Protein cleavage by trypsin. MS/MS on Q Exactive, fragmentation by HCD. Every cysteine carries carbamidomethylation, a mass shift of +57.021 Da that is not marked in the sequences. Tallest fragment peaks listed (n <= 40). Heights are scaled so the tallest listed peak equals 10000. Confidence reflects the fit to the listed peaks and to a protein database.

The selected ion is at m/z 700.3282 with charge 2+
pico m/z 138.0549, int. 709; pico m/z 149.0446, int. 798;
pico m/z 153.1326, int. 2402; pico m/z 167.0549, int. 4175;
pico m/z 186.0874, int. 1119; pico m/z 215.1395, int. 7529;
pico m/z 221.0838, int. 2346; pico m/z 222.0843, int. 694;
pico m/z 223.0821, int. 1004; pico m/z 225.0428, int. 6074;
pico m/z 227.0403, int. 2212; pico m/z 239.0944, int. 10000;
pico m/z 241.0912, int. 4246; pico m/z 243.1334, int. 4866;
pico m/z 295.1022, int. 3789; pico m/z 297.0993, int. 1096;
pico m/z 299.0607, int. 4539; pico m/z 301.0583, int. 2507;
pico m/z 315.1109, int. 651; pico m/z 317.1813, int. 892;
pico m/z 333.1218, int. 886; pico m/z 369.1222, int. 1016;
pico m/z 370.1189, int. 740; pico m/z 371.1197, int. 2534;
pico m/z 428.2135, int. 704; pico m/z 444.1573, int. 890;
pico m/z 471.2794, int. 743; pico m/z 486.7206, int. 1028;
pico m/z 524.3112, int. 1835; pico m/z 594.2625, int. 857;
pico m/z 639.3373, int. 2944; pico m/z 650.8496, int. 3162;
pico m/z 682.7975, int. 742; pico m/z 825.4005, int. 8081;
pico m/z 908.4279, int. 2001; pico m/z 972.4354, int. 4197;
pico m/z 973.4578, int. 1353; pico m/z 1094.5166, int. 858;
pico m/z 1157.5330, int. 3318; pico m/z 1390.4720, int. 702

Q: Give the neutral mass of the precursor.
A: Result 1398.642 Da; calc: (m/z − 1.00728) × 2.

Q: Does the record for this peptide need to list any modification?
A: Yes, the peptide bears oxidation on M5 and a heavy SILAC label on K13.

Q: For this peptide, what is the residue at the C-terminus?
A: K, that is, lysine.

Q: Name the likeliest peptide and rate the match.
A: LEGQM[Oxidation]GEDGNSIK[Label:13C(6)]
Assignment confidence: firm, 99%

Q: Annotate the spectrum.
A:
153.1326 y1
215.1395 a2
243.1334 b2
333.1218 int(GQM[Oxidation])
428.2135 b4
486.7206 y9^2+
524.3112 y5
639.3373 y6
825.4005 y8
972.4354 y9

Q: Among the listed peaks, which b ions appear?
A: b2 and b4.

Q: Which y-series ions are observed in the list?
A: y1, y5, y6, y8 and y9.